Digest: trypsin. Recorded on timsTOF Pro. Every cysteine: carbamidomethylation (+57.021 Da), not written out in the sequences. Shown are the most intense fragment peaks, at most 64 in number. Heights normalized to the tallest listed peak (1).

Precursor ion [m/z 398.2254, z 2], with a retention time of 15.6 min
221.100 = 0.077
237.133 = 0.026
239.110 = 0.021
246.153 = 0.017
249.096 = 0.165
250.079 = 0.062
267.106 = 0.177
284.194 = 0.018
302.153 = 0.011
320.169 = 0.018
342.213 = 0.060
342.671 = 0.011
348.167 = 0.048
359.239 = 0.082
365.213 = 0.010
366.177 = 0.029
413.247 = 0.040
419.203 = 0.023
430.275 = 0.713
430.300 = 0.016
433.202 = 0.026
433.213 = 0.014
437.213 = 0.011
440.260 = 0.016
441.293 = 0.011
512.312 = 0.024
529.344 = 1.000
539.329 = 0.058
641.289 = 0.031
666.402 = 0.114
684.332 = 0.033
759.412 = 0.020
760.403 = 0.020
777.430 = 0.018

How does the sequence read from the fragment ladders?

The precursor m/z of 398.2254 at charge 2+ translates to a neutral mass of 794.436 Da.

y ions in order from the C-terminus, measured from water plus a proton (19.018):
y2 246.153: +227.135 = perhaps A + R, or L/I + N, or Q + V (order unknown)
y3 359.239: +113.086 = L/I
y4 430.275: +71.036 = A
y5 529.344: +99.069 = V
y6 666.402: +137.058 = H
From the last y ion up to MH+: 129.04 = tentatively E

Reading from the N-terminal end, the b series starts at a proton (1.007):
b2 267.106: +266.099 = perhaps E + H (order unknown)
b3 366.177: +99.071 = V
b4 437.213: +71.036 = A
Delta (MH+ - H2O - last b): 340.22 = an unassigned stretch

Putting the steps together: {129.04}HVAL{227.135}. This is not a full sequence. L is written for L/I.

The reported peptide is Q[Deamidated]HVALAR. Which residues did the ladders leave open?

129.04 Da is Q[Deamidated], whose residues add up to 129.043.
227.135 Da is AR, whose residues add up to 227.138.
Whole peptide: calculated 794.440 Da, measured 794.436.

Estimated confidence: confident, 99%
Annotated peaks: y2 (246.153), y3 (359.239), y4 (430.275), y5 (529.344), y6 (666.402), b2 (267.106), b3 (366.177), b4 (437.213), y3-NH3 (342.213), y4-NH3 (413.247), y5-NH3 (512.312), b2-H2O (249.096), b2-NH3 (250.079), b3-H2O (348.167), b4-H2O (419.203), a2 (239.110), int HV (237.133), int VAL (284.194)